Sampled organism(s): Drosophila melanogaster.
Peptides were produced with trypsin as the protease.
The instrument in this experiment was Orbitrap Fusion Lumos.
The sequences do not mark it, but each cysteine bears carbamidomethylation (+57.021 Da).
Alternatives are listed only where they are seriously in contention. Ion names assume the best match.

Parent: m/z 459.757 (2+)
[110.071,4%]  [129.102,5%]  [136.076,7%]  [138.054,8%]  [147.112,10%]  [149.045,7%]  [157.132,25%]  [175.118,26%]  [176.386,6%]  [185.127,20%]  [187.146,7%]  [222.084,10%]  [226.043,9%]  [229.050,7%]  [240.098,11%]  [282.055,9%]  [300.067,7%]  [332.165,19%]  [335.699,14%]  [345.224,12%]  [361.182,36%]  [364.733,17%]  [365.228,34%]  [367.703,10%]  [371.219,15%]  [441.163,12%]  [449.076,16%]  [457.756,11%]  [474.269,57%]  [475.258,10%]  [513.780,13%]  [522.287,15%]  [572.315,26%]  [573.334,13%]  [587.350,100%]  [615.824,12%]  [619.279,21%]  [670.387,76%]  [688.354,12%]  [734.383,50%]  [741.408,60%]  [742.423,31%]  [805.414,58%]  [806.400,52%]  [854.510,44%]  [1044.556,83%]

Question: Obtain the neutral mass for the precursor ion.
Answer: 917.499 Da = 2 × (m/z − 1.00728).

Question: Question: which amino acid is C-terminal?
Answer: Arginine, i.e. R.

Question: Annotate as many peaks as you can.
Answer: 157.132 is a2 | 175.118 is y1 | 185.127 is b2 | 332.165 is b3 | 335.699 is y6-CH4SO 2+ | 361.182 is y3 | 367.703 is y6 2+ | 474.269 is y4 | 587.350 is y5 | 670.387 is y6-CH4SO | 734.383 is y6 | 805.414 is y7

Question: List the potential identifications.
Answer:
* IAM[+15.9949]LLGER (prob. 99%)